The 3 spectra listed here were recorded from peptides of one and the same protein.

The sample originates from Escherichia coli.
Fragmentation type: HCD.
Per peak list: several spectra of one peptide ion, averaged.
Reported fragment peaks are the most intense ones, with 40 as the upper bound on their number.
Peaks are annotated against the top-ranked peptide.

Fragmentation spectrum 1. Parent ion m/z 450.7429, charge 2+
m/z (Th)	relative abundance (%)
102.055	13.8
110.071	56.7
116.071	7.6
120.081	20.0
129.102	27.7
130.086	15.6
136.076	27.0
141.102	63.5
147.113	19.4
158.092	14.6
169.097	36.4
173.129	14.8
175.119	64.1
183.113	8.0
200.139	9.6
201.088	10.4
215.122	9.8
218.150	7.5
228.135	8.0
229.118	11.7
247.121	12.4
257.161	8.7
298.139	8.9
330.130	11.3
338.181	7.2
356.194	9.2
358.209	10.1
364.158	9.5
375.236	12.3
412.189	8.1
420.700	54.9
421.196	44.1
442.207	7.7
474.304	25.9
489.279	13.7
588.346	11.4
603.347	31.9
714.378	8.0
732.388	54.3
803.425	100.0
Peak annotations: imm E (102.055), a2 (141.102), y1-NH3 (158.092), b2 (169.097), y1 (175.119), internal-AE (201.088), internal-EV (229.118), y2-NH3 (257.161), b3 (298.139), internal-AEE (330.130), y3-NH3 (358.209), y3 (375.236), y4 (474.304), y5 (603.347), y6-H2O (714.378), y6 (732.388), y7 (803.425)
Top hit: PAEEVTVR
Estimated probability: 99%
Competing matches: n/a

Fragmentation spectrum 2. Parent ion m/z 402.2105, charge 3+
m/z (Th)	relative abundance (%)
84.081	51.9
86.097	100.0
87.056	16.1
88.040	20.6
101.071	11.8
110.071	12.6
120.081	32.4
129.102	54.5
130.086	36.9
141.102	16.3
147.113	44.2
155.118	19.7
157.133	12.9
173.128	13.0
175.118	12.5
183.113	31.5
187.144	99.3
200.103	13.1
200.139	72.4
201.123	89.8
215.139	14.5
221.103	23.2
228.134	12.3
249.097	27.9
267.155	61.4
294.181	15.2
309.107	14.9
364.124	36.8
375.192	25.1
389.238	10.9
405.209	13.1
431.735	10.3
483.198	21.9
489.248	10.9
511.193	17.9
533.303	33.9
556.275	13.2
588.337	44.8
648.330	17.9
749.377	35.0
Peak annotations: imm K-NH3 (84.081), imm L/I (86.097), a1 (87.056), imm D (88.040), y1-H2O (129.102), y1-NH3 (130.086), y1 (147.113), a2 (200.139), b2 (228.134), y4(2+) (267.155), y6(2+) (375.192), y7(2+) (431.735), y8(2+) (489.248), y4 (533.303), y5 (648.330), y6 (749.377)
Top hit: NLDITDTREK
Estimated probability: 99%
Competing matches: n/a

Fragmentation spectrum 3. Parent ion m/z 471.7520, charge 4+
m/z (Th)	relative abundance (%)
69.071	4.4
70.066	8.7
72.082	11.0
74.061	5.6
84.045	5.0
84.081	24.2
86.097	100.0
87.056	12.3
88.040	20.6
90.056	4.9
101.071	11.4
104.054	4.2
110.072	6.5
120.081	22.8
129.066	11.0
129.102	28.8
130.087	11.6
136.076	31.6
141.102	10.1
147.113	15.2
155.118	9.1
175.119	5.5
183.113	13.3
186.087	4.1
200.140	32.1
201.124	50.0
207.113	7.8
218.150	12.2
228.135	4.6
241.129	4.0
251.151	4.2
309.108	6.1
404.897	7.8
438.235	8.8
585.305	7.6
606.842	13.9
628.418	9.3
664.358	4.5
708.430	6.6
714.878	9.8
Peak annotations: y1(2+) (74.061), imm E-H2O (84.045), imm K-NH3 (84.081), imm L/I (86.097), a1 (87.056), imm D (88.040), imm F (120.081), y1-H2O (129.102), y1-NH3 (130.087), imm Y (136.076), y1 (147.113), a2 (200.140), y2-NH3 (201.124), y2 (218.150), b2 (228.135), y10(3+) (404.897), y4 (438.235), y5 (585.305), y10(2+) (606.842), y11(2+) (664.358), y12(2+) (714.878)
Top hit: NLDITDTREKLFGYAK
Estimated probability: 99%
Competing matches: n/a

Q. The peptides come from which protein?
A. Argininosuccinate synthase (argG, P0A6E4).

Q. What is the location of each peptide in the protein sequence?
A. PAEEVTVR (233-240), NLDITDTREK (409-418), NLDITDTREKLFGYAK (409-424).

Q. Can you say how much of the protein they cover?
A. 24 of its 447 residues (5%).